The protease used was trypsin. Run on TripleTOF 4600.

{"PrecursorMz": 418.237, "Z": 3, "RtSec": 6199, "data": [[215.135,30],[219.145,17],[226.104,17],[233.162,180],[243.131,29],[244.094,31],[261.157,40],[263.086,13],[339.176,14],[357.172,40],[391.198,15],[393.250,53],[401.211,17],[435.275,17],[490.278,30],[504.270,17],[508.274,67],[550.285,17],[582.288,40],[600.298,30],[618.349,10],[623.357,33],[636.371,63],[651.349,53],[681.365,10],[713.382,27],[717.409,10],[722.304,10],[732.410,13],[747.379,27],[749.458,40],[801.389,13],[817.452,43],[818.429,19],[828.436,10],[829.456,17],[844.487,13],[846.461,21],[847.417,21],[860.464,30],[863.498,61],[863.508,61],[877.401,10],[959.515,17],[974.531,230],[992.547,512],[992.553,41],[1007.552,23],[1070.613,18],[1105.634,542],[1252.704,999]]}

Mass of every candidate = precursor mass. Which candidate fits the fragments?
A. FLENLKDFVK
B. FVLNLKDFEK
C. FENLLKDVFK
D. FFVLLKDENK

Choose A, FLENLKDFVK.

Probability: 99%
Annotation: 393.250: y3 | 508.274: y4 | 636.371: y5 | 749.458: y6 | 863.498: y7 | 992.547: y8 | 1105.634: y9 | 261.157: b2 | 860.464: b7 | 504.270: b8++ | 618.349: y5-H2O | 846.461: y7-NH3 | 974.531: y8-H2O | 600.298: b5-NH3 | 233.162: a2 | 1252.704: parent | 244.094: internal-EN | 391.198: internal-KDF